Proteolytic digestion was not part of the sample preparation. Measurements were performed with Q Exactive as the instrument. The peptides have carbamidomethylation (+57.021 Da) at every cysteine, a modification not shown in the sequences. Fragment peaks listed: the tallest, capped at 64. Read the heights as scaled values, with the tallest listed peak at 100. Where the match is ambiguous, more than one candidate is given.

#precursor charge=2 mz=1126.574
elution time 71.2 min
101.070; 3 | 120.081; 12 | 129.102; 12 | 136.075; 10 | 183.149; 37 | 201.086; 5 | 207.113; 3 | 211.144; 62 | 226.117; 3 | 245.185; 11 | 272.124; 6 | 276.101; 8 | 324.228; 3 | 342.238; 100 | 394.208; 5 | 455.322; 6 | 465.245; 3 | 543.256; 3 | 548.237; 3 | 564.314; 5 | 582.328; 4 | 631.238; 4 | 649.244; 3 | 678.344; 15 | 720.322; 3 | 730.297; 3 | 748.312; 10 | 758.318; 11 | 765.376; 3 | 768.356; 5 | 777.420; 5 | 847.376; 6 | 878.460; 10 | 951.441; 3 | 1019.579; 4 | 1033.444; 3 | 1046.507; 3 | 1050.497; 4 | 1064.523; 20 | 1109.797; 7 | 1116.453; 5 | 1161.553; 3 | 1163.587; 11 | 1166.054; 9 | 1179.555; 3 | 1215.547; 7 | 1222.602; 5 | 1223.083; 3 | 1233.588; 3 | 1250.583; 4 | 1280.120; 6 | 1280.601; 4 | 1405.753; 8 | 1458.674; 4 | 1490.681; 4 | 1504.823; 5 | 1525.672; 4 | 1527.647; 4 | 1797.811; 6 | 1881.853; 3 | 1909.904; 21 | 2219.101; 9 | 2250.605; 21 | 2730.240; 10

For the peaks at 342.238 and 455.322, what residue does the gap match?
The gap is 113.084, which matches leucine or isoleucine (L/I), residue mass 113.084.

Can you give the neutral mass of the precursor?
2251.133 Da [(m/z − 1.00728) × 2].

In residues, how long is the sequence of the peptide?
21 residues in total.

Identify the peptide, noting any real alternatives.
{"AEAFDDVVGETVGKTDYIPLL": "99%"}

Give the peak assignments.
y2 245.185
y3 342.238
y4 455.322
y9 1019.579
y13 1405.753
y14 1504.823
b2 201.086
b3 272.124
b6 649.244
b7 748.312
b8 847.376
b10 1033.444
b17 1797.811
y3-18 324.228
b6-18 631.238
b7-18 730.297
b12-18 1215.547
a7 720.322
imm F 120.081
imm Y 136.075

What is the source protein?
Microtubule-associated protein 4 (MAP4, P27816), residues 31 to 51.

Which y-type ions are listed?
y2, y3, y4, y9, y13 and y14.